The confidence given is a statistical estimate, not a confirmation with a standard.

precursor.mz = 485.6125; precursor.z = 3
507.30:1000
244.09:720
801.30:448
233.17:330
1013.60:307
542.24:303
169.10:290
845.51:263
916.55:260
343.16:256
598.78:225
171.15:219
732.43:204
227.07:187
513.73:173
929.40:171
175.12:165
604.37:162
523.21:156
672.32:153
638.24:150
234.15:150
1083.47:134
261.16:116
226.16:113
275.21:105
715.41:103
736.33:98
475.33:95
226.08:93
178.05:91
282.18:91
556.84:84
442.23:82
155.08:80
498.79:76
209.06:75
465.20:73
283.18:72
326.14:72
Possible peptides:
#1 DQVVPALQESLKK, probability 99%
Mods: none; Formula: C64H111N17O21; Share of listed intensity explained: 56%; Backbone bonds with an ion: 9 of 12; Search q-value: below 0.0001; Measured neutral mass: 1453.816 Da; Order not fixed by the main ion series: D1-Q2, S10-L11
Peak labels:
y9++: 507.30
b2: 244.09
y9: 1013.60
int PA: 169.10
y7: 845.51
y8: 916.55
b3: 343.16
y6: 732.43
b2-NH3: 227.07
y5: 604.37
y2: 275.21
y6-NH3: 715.41
y4: 475.33
b2-H2O: 226.08
int PAL: 282.18
y10++: 556.84
b4: 442.23
y9-NH3++: 498.79
b3-NH3: 326.14
Probable co-eluting peptide: IFLGPKYDC(cam)MGR (3+), giving y1 175.12, b2 261.16, y4 523.21, y5 638.24, y6 801.30, y7 929.40, y9 1083.47

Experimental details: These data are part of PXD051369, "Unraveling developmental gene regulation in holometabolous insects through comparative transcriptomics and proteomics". The sample material stems from Bombyx mori. Sample conditions: material: whole animal; time: pupa, day 3 post-pupation; stage: pupa. Proteolytic enzyme: trypsin. Note that the data were acquired on Orbitrap Exploris 480 with HCD fragmentation.